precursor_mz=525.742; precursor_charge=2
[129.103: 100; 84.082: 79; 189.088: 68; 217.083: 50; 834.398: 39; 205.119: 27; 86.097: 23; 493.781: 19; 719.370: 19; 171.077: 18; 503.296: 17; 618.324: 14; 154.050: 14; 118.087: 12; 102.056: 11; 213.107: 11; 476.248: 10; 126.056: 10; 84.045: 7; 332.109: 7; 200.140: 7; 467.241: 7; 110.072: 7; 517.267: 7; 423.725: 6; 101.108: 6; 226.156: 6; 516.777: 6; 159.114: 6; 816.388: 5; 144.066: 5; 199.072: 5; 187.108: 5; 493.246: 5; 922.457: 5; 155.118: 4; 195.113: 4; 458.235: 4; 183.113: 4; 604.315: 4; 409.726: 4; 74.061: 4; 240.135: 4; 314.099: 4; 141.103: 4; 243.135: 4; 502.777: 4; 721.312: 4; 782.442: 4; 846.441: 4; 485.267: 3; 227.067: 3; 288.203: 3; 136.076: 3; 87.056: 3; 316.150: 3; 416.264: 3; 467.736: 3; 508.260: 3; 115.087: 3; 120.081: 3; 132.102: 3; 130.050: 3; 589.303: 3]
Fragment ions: 74.061 is imm(T), 84.045 is imm(E-H2O), 86.097 is imm(L/I), 102.056 is imm(E), 132.102 is y1, 189.088 is a2, 199.072 is b2-H2O, 217.083 is b2, 288.203 is y2, 314.099 is b3-H2O, 332.109 is b3, 416.264 is y3, 503.296 is y4, 618.324 is y5, 719.370 is y6, 816.388 is y7-H2O, 834.398 is y7
ID: SEDTDSQRL
Match confidence: confident
Other possibilities: none in contention
Chemical formula: C40H67N13O20
Monoisotopic mass: 1049.4625 Da
Matched intensity: 38%
Taxon: Homo sapiens
Measured neutral mass: 1049.469 Da

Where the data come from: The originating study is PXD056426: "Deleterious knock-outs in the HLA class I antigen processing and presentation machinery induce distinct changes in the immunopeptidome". The sample was taken from Homo sapiens. Digestion: none; peptides measured without protease treatment. Acquisition details: instrument Q Exactive HF, fragmentation HCD.